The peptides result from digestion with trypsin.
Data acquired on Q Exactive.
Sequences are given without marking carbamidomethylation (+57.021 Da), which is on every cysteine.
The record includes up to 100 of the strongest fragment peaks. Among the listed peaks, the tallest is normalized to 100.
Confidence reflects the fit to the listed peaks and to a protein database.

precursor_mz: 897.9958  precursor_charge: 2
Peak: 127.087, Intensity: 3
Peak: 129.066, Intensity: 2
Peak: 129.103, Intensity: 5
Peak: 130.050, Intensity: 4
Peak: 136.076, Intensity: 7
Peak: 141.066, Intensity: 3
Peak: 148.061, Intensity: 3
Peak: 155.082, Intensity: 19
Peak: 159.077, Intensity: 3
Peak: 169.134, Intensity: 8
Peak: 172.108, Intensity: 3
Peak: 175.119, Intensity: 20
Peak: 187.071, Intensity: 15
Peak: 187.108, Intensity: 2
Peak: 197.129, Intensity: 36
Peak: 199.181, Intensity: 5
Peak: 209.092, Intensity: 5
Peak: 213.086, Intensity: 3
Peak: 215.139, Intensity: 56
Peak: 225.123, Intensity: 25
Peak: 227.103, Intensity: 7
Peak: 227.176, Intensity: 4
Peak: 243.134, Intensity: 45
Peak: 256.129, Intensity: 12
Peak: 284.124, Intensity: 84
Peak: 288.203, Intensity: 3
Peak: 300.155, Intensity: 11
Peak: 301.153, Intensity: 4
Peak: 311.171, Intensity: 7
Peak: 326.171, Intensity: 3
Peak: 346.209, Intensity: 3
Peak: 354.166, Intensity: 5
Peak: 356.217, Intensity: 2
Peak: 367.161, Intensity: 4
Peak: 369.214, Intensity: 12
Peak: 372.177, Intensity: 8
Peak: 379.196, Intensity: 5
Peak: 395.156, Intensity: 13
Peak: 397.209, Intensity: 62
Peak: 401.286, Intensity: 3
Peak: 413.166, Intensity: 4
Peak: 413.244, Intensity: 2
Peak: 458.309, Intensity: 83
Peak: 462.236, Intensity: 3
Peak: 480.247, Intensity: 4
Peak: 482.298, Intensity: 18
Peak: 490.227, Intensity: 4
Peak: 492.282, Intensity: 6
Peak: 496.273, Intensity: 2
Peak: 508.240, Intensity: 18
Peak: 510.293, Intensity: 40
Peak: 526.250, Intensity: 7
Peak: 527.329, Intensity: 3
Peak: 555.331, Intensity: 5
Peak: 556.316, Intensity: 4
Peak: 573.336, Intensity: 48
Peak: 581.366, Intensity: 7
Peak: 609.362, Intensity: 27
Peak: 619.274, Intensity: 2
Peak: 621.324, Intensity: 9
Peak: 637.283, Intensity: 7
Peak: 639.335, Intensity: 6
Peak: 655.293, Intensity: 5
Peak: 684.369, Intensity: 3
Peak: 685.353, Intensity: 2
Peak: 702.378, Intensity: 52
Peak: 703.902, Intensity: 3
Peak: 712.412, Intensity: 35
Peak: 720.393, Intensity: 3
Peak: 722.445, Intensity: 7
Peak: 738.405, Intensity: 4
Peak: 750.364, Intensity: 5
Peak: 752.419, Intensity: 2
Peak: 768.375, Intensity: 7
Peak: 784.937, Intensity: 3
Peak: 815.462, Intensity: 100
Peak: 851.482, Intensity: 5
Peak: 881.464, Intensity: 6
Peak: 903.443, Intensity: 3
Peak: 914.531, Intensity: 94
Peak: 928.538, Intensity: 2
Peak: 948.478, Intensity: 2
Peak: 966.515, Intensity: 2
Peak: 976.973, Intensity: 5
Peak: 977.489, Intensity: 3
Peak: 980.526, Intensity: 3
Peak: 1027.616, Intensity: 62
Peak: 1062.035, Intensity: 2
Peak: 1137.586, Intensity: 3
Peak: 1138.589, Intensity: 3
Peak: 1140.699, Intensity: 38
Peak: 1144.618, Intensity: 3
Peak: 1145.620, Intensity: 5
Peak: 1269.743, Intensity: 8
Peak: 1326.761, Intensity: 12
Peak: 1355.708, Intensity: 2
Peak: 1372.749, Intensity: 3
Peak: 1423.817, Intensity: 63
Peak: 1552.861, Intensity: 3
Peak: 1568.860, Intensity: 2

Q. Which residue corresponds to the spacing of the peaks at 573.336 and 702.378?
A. The spacing of 129.042 matches glutamate (E), whose residue mass is 129.043.

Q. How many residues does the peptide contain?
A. 16 residues long.

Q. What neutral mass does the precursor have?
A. Neutral mass: 1793.977 Da; formula: (m/z − 1.00728) × 2.

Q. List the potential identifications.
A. ELEPGELLVIEN(deam)GLLR [99%]

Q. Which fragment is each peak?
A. 127.087 int. PG-CO, 155.082 int. PG, 159.077 int. GE-CO, 175.119 y1, 187.071 int. GE, 199.181 int. LL-CO, 209.092 int. EP-H2O, 215.139 a2, 225.123 b2-H2O, 227.103 int. EP, 227.176 int. LL, 243.134 b2, 284.124 int. EPG, 288.203 y2, 300.155 int. GEL, 354.166 b3-H2O, 356.217 int. ELL, 372.177 b3, 397.209 int. LEPG, 401.286 y3, 413.166 int. EPGE, 458.309 y4, 508.240 b5-H2O, 510.293 int. PGELL, 526.250 b5, 573.336 y5, 609.362 int. PGELLV, 637.283 b6-H2O, 655.293 b6, 684.369 y6-H2O, 685.353 y6-NH3, 702.378 y6, 703.902 y13-NH3++, 712.412 y13++, 750.364 b7-H2O, 768.375 b7, 815.462 y7, 881.464 b8, 914.531 y8, 980.526 b9, 1027.616 y9, 1140.699 y10, 1269.743 y11, 1326.761 y12, 1423.817 y13, 1552.861 y14

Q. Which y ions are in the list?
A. y1, y2, y3, y4, y5, y6, y7, y8, y9, y10, y11, y12, y13 and y14.

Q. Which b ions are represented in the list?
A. b2, b3, b5, b6, b7, b8 and b9.

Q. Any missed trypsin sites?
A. No, none.